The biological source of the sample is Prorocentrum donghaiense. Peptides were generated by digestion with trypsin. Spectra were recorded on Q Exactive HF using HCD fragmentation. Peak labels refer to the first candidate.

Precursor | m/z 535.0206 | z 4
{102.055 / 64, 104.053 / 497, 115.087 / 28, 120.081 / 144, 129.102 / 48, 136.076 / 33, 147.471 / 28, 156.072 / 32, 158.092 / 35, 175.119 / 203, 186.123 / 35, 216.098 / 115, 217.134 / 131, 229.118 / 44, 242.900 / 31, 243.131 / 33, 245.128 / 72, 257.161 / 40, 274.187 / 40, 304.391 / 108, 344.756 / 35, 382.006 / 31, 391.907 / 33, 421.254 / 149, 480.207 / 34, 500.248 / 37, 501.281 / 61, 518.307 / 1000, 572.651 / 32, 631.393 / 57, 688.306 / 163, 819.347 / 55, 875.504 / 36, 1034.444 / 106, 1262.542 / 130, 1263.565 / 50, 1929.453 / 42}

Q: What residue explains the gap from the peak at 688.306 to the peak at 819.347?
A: The observed gap, 131.041, agrees with the residue mass of methionine (M), 131.040.

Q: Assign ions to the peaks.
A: 102.06 = imm E, 104.05 = imm M, 120.08 = b2-NH3²⁺, 158.09 = y1-NH3, 175.12 = y1, 216.10 = internal TN, 217.13 = internal PF-CO, 229.12 = internal VE, 243.13 = internal EL, 245.13 = internal PF, 257.16 = y2-NH3, 274.19 = y2, 421.25 = y3, 500.25 = b4, 501.28 = y4-NH3, 518.31 = y4, 631.39 = y5, 688.31 = b6, 819.35 = b7, 875.50 = y7, 1034.44 = b9, 1262.54 = b11

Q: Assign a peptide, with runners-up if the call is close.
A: VREDMGMTNVELMIPFVR
Confidence: near certain